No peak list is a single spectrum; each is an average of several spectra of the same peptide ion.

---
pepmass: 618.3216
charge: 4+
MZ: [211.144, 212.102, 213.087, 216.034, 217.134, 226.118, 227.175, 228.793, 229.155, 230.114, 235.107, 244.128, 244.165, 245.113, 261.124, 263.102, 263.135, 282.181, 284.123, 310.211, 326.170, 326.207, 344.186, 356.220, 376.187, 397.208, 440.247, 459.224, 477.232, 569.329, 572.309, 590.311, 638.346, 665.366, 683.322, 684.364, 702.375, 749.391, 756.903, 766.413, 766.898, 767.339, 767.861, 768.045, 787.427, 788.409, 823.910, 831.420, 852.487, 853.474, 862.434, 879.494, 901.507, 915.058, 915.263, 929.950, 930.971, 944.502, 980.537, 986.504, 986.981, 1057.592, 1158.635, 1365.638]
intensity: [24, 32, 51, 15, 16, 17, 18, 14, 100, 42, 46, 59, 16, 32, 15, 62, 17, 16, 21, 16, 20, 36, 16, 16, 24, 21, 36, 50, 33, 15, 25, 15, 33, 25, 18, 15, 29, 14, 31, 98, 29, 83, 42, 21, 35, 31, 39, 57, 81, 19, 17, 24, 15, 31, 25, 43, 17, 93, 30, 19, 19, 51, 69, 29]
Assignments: b14^3+ = 590.31, y6-18 = 684.36, y6 = 702.38, y7 = 831.42, y8 = 944.50, y9 = 1057.59, y10 = 1158.64
Candidate: M(ox)KYNDLRDFLTLLEQQGELK
How sure: 90%
Modified residues: oxidation on M1
Molecular formula: C109H176N28O35S
Monoisotopic mass: 2469.2574 Da
Protein's organism: Escherichia coli
Residues whose order the peaks leave open: M1-L10, Q15-K20

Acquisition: The sample comes from Escherichia coli. Note that fragmentation was by HCD.